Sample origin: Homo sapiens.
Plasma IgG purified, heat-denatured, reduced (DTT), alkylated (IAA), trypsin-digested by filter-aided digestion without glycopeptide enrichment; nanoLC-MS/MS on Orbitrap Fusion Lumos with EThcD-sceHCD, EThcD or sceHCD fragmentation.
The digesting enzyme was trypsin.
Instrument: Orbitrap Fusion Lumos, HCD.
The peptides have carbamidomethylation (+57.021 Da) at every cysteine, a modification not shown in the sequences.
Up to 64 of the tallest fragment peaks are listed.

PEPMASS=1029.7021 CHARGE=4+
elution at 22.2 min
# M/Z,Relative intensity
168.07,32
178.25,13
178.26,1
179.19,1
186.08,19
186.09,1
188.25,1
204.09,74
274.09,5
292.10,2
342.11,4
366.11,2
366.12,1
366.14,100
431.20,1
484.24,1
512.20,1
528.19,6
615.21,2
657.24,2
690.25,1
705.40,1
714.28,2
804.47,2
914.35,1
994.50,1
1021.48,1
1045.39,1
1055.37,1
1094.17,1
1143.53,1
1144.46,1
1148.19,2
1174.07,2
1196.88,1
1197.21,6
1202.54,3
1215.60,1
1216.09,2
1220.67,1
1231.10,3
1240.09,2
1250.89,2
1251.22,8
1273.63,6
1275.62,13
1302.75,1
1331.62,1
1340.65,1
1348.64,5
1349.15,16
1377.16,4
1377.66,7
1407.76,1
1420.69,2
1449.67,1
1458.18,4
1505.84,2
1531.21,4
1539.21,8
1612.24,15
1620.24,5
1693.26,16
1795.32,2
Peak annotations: {"y2 +CY": 342.11, "y5 +DGT": 615.21, "y6 +V": 714.28, "y8 +AE": 914.35, "y9 +M": 1045.39, "y10 +V": 1144.46, "b7": 705.40, "b8 +V": 804.47, "b13": 1302.75, "HexNAc-2H2O oxonium": 168.07, "HexNAc-H2O oxonium": 186.08, "HexNAc oxonium": 204.09, "HexHexNAc oxonium": 366.14, "HexHexNAcFuc oxonium": 512.20, "Hex2HexNAc oxonium": 528.19, "Y0²⁺": 1174.07, "Y1²⁺": 1275.62, "Y1+Fuc²⁺": 1348.64, "Y2²⁺": 1377.16, "Y3²⁺": 1458.18, "Y4²⁺": 1539.21, "Y5²⁺": 1620.24, "internal-VMAE": 431.20, "Y2²⁺ M+1": 1377.66}
Rank 1: LAGKPTHVNVSVVMAEVDGTCY with an N-glycan of about 1769 Da, composition not settled, probability 90%